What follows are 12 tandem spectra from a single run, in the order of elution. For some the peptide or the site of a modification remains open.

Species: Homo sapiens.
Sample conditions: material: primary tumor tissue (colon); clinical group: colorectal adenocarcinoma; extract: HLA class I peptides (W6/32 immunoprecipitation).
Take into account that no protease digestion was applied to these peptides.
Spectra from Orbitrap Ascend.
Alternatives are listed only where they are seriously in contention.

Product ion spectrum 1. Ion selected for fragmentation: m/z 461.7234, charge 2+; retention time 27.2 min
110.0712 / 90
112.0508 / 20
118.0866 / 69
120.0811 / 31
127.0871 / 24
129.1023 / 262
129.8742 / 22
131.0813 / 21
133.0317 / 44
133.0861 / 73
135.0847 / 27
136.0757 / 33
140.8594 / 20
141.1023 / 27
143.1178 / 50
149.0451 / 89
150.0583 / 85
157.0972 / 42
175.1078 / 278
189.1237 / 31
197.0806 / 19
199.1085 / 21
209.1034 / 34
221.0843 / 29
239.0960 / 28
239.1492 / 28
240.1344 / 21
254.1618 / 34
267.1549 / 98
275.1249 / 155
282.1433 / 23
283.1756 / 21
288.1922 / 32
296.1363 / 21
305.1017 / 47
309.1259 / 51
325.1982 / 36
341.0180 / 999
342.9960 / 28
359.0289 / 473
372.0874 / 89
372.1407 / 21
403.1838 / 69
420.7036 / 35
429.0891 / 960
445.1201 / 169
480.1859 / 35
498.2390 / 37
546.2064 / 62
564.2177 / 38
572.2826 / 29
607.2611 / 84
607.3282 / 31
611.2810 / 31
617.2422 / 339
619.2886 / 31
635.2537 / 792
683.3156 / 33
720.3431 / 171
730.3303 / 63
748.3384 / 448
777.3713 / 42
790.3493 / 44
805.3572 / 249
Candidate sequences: {"HHDSSALGV": "highly likely"}
Share of listed intensity explained: 41%
Cleavages seen: 6 of 8
Explained peaks: 110.0712 = imm(H); 118.0866 = y1+; 157.0972 = y2-H2O+; 175.1078 = y2+; 239.0960 = b4++; 275.1249 = b2+; 288.1922 = y3+; 309.1259 = b6-H2O++; 372.1407 = b3-H2O+; 403.1838 = b8++; 546.2064 = b5-H2O+; 564.2177 = b5+; 607.2611 = a6+; 617.2422 = b6-H2O+; 635.2537 = b6+; 720.3431 = a7+; 730.3303 = b7-H2O+; 748.3384 = b7+; 805.3572 = b8+

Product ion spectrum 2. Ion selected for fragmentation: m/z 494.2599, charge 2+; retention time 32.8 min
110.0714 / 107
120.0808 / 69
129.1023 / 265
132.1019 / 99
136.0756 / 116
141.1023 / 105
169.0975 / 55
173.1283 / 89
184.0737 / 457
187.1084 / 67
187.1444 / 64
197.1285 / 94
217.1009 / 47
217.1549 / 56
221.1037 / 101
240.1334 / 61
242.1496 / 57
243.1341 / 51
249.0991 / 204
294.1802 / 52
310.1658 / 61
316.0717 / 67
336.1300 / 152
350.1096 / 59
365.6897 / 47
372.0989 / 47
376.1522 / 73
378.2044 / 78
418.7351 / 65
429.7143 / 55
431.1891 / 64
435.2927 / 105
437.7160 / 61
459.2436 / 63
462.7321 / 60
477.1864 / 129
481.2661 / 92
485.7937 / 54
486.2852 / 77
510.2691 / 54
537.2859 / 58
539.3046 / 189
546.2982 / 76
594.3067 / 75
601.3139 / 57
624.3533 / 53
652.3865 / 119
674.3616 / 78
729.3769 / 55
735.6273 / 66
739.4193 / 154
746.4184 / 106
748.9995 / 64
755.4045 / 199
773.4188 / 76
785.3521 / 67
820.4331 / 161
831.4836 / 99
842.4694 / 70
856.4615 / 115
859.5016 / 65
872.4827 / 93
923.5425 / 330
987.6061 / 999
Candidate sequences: {"[Gln->pyro-Glu]-QHSLGGHRL": "more likely than not"}
Explained peaks: 110.0714 = imm(H); 132.1019 = y1+; 221.1037 = a2+; 249.0991 = b2+; 336.1300 = b3+; 539.3046 = y5+; 652.3865 = y6+; 739.4193 = y7+

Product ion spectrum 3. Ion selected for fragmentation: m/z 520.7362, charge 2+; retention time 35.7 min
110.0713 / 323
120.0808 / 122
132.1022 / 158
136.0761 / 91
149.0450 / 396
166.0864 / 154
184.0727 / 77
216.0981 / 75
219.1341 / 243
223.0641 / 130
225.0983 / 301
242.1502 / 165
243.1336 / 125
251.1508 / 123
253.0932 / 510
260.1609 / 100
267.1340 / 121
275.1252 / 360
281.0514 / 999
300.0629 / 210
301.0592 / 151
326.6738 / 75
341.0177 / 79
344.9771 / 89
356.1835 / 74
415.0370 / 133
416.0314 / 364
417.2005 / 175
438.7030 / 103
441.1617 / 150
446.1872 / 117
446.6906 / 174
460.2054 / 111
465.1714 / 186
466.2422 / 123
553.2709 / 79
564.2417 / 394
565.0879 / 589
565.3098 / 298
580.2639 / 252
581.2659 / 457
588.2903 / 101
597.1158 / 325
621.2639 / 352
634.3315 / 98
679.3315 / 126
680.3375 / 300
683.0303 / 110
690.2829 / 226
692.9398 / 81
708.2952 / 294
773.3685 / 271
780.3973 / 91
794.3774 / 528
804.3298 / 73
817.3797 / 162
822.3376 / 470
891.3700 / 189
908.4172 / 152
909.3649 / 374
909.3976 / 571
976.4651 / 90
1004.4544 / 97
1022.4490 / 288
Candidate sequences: {"HDPDVGSNSL": "almost certain"}
Share of listed intensity explained: 29%
Cleavages seen: 7 of 9
Explained peaks: 110.0713 = imm(H); 132.1022 = y1+; 219.1341 = y2+; 225.0983 = a2+; 253.0932 = b2+; 446.1872 = b9-H2O++; 460.2054 = y5-NH3+; 465.1714 = b4+; 564.2417 = b5+; 621.2639 = b6+; 690.2829 = b7-H2O+; 708.2952 = b7+; 804.3298 = b8-H2O+; 822.3376 = b8+; 909.3649 = b9+

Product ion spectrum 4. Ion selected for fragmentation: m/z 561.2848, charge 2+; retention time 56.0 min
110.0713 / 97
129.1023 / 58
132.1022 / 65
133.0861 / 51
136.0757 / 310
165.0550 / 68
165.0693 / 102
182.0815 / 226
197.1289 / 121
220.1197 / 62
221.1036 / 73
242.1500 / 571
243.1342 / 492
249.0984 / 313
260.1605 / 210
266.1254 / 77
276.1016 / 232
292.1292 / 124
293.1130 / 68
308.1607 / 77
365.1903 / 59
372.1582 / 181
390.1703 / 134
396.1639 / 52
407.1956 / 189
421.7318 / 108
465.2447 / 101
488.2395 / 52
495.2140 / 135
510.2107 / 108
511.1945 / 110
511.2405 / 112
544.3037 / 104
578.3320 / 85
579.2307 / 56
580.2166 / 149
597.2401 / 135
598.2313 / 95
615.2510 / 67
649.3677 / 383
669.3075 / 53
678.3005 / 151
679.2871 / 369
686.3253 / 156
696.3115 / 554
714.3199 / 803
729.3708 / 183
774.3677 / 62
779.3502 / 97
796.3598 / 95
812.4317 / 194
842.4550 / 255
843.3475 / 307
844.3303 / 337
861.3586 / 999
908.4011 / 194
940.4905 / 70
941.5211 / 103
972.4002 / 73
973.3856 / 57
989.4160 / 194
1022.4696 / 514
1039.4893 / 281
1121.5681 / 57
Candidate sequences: {"VVHEIAYQY": "highly likely"}
Share of listed intensity explained: 14%
Cleavages seen: 5 of 8
Explained peaks: 110.0713 = imm(H); 136.0757 = imm(Y); 182.0815 = y1+; 292.1292 = y2-H2O+; 293.1130 = y2-NH3+; 465.2447 = b4+; 578.3320 = b5+; 649.3677 = b6+; 812.4317 = b7+; 940.4905 = b8+; 1121.5681 = precursor+
Probably co-isolated: QHFDSVM[Oxidation]QL, charge 2, m/z 560.76; its peaks: 132.1022 = y1+; 260.1605 = y2+; 266.1254 = b2+; 407.1956 = y3+; 615.2510 = b5+; 714.3199 = b6+; 861.3586 = b7+; 989.4160 = b8+

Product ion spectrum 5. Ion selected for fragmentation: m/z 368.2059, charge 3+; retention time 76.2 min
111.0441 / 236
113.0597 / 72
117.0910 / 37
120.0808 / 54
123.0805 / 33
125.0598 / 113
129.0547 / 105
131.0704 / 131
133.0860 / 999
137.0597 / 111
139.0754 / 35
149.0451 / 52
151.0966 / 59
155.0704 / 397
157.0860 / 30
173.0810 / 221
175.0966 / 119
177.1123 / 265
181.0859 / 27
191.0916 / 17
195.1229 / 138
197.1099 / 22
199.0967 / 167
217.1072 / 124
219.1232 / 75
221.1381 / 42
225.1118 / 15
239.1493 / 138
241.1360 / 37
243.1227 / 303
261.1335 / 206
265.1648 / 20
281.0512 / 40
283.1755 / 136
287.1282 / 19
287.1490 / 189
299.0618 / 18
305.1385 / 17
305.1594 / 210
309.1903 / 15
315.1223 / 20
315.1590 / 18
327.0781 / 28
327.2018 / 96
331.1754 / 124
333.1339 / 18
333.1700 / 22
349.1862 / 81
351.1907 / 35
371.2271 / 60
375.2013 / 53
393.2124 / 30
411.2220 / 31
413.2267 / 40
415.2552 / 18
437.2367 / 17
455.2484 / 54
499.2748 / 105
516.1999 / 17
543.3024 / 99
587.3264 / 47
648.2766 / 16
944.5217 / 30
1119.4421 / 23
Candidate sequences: not identified

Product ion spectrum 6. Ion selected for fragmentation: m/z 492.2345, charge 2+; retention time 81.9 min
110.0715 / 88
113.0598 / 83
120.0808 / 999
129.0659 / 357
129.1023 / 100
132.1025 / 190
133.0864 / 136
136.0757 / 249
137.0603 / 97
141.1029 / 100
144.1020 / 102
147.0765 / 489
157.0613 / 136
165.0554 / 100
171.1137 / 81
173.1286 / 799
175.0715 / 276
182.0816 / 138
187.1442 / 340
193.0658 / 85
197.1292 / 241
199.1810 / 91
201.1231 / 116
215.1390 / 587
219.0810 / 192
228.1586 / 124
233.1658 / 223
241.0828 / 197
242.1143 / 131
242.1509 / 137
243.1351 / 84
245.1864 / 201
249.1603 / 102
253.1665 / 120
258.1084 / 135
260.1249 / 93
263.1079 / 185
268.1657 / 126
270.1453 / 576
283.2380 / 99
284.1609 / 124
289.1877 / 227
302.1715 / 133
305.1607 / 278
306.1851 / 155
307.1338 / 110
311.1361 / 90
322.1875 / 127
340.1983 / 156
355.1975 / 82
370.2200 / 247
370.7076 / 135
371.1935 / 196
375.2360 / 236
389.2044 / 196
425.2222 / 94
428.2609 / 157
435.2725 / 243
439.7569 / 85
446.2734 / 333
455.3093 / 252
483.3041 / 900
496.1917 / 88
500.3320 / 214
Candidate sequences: unassigned

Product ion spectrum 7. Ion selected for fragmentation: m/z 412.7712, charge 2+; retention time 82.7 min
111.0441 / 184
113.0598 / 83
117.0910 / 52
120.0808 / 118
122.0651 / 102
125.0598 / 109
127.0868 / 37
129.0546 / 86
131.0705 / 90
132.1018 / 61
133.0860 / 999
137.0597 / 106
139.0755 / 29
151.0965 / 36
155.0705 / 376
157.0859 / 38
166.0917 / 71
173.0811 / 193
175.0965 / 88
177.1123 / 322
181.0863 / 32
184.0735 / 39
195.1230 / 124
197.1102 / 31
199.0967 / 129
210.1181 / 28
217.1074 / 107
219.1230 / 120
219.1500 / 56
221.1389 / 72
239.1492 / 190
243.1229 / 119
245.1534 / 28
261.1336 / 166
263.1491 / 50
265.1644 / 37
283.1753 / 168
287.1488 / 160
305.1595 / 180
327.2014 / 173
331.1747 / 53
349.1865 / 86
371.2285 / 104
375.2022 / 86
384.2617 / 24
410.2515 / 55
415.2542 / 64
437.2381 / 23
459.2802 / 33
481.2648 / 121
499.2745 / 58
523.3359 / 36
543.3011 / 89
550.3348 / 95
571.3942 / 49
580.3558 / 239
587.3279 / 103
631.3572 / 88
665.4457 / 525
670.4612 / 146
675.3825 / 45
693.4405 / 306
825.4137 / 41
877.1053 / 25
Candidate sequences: {"GPVRLGIL": "highly likely"}
Share of listed intensity explained: 19%
Cleavages seen: 7 of 7
Explained peaks: 127.0868 = a2+; 132.1018 = y1+; 384.2617 = y7++; 410.2515 = b4+; 523.3359 = b5+; 571.3942 = y5+; 580.3558 = b6+; 665.4457 = a7+; 670.4612 = y6+; 693.4405 = b7+

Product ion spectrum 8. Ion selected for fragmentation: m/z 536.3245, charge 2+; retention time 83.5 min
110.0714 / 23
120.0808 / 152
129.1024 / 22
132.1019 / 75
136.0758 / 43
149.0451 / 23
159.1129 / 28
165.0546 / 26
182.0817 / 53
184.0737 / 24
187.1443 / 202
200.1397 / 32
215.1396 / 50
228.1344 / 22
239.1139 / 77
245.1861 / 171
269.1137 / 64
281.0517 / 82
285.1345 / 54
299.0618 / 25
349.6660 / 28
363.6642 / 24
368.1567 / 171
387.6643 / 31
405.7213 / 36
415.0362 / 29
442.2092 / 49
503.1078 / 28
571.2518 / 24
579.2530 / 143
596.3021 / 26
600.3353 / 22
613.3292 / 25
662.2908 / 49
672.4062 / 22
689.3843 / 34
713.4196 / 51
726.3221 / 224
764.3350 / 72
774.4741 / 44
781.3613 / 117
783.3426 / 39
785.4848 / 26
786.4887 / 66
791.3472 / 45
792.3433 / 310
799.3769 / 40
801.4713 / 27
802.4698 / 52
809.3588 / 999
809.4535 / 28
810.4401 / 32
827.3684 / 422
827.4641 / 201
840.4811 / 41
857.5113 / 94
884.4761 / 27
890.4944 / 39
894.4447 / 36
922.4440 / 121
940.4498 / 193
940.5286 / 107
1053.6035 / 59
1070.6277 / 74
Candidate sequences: {"TLKEQLNLL": "highly likely"}
Share of listed intensity explained: 18%
Cleavages seen: 5 of 8
Explained peaks: 132.1019 = y1+; 187.1443 = a2+; 215.1396 = b2+; 245.1861 = y2+; 405.7213 = b7-NH3++; 600.3353 = b5+; 713.4196 = b6+; 809.4535 = b7-H2O+; 810.4401 = b7-NH3+; 827.4641 = b7+; 840.4811 = y7-NH3+; 857.5113 = y7+
Probably co-isolated: THEPNFTII, charge 2, m/z 536.28; its peaks: 239.1139 = b2+; 368.1567 = b3+; 579.2530 = b5+; 726.3221 = b6+; 827.3684 = b7+; 940.4498 = b8+

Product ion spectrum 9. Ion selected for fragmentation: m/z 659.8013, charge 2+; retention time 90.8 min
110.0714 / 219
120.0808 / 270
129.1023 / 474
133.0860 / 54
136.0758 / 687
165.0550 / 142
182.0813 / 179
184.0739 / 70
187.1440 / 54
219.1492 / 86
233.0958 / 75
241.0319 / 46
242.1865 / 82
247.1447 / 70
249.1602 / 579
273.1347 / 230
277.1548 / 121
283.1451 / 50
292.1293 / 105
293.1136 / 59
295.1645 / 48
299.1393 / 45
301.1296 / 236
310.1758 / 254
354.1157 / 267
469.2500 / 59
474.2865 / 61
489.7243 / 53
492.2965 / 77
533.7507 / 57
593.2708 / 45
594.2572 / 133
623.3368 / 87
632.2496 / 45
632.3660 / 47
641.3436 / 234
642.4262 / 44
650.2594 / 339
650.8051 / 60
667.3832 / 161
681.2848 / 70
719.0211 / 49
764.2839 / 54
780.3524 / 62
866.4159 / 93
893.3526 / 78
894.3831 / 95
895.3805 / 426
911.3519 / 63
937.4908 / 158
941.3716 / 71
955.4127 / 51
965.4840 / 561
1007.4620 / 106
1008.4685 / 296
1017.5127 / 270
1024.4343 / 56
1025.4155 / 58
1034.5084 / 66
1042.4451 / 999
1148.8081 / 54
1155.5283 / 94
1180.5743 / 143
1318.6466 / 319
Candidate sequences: unassigned

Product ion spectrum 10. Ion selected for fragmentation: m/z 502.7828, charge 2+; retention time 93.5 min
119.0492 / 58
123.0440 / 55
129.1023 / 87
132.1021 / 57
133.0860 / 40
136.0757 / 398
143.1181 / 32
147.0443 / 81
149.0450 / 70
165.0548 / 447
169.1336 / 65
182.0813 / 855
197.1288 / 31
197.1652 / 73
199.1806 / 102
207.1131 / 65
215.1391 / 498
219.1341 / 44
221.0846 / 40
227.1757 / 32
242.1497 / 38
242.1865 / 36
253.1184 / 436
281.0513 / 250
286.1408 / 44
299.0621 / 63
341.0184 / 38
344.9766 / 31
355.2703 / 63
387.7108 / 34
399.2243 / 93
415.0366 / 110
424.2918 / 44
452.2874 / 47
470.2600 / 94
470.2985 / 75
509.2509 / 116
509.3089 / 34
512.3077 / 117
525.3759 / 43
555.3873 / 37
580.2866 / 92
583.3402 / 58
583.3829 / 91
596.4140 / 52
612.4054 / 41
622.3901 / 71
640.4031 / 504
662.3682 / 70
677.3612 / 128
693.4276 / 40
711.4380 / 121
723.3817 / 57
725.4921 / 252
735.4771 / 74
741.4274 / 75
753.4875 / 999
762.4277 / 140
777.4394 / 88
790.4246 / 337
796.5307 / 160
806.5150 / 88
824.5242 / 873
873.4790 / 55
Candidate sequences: {"APLPPWQPV": "about even"}
Explained peaks: 197.1288 = y2-H2O+; 215.1391 = y2+; 662.3682 = b6+; 723.3817 = y6+; 762.4277 = a7+; 790.4246 = b7+
Probably co-isolated: KILDIGLAY, charge 2, m/z 503.30; its peaks: 182.0813 = y1+; 242.1865 = b2+; 253.1184 = y2+; 355.2703 = b3+; 470.2985 = b4+; 583.3829 = b5+; 640.4031 = b6+; 753.4875 = b7+; 824.5242 = b8+

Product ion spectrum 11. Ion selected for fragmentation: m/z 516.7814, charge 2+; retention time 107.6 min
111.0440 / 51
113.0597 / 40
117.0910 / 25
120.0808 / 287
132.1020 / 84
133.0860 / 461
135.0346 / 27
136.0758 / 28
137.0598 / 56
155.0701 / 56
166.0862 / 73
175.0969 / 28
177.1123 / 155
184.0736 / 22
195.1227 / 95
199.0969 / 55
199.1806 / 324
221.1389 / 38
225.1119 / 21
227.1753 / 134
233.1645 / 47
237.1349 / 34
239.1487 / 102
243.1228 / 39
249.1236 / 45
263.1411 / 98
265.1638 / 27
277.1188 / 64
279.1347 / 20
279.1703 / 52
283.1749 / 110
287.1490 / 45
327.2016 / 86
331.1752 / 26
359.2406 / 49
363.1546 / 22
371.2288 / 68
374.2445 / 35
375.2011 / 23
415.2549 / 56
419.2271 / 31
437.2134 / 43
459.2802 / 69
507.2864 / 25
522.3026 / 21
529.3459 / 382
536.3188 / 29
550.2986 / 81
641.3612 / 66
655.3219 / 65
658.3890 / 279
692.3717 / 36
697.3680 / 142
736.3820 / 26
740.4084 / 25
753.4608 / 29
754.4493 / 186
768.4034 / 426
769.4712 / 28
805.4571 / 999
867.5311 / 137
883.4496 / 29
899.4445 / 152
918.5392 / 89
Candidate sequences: {"SHVLVMSFI": "less likely"}
Explained peaks: 120.0808 = imm(F); 132.1020 = y1+; 279.1703 = y2+; 536.3188 = b5+; 736.3820 = b7-H2O+; 883.4496 = b8-H2O+
Probably co-isolated: VHEAIFAML, charge 2, m/z 515.77; its peaks: 237.1349 = b2+; 263.1411 = y2+; 437.2134 = b4+; 550.2986 = b5+; 697.3680 = b6+; 768.4034 = b7+; 899.4445 = b8+

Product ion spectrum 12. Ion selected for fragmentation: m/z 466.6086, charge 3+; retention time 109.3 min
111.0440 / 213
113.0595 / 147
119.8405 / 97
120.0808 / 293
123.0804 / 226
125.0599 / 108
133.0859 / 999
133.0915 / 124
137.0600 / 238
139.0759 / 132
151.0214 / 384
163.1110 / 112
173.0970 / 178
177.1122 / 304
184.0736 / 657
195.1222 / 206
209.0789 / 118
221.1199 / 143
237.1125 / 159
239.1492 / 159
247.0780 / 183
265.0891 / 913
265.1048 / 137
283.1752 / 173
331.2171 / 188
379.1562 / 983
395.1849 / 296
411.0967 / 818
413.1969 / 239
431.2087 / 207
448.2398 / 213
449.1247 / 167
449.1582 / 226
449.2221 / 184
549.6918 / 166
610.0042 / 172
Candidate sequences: no confident match